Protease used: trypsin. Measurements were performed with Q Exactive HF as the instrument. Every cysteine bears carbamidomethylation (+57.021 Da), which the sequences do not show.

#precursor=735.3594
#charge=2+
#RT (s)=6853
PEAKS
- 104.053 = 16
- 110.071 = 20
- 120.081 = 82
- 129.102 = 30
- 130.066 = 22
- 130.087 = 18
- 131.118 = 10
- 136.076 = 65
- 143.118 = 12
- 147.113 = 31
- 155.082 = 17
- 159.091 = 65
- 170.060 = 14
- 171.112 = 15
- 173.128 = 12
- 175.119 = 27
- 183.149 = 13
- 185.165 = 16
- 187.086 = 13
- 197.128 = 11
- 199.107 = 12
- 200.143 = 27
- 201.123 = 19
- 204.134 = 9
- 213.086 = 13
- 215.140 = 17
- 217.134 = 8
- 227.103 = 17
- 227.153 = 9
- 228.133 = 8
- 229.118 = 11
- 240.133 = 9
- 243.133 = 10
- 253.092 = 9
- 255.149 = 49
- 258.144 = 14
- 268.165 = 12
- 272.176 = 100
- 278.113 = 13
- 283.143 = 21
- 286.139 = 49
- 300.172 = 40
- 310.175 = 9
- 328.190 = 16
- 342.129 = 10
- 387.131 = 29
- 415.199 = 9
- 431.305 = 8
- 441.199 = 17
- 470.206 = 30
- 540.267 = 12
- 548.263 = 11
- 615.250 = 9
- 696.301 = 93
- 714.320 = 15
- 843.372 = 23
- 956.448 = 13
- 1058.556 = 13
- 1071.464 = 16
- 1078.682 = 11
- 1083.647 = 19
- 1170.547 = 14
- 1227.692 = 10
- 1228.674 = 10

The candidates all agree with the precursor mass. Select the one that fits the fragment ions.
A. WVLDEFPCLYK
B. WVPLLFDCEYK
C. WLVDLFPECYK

WLVDLFPECYK, candidate C. Matched ions (b and y): 4 for A, 2 for B and 9 for C.

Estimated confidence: very strong
Fragment matches:
- imm(F), 120.081
- y1-H2O, 129.102
- y1-NH3, 130.087
- imm(Y), 136.076
- y1, 147.113
- imm(W), 159.091
- internal PE-CO, 199.107
- internal DL-CO, 201.123
- internal PE, 227.103
- internal DL, 229.118
- a2, 272.176
- b2, 300.172
- y2, 310.175
- internal PEC, 387.131
- y3, 470.206
- y5, 696.301
- y6, 843.372
- y7, 956.448
- y8, 1071.464
- y9, 1170.547